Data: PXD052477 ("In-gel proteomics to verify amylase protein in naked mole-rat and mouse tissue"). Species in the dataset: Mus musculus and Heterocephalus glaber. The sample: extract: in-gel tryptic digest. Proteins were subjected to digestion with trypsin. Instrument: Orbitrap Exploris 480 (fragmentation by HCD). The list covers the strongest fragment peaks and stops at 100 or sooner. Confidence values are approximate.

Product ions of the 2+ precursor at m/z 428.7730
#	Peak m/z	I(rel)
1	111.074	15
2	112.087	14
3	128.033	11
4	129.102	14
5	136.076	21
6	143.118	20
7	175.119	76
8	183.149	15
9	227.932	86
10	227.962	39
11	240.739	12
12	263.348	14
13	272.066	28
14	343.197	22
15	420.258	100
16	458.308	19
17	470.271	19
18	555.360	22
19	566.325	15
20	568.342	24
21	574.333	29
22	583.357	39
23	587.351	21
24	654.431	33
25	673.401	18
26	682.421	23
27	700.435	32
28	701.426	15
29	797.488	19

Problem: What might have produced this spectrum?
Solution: RIEAIVR
Confidence: 0.98

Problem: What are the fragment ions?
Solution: 112.087 imm. R-NH3, 175.119 y(1), 420.258 precursor-NH3++, 458.308 y(4), 470.271 b(4), 555.360 a(5), 566.325 b(5)-NH3, 583.357 b(5), 587.351 y(5), 654.431 a(6), 682.421 b(6), 700.435 y(6)

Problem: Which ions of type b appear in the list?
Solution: b4, b5 and b6.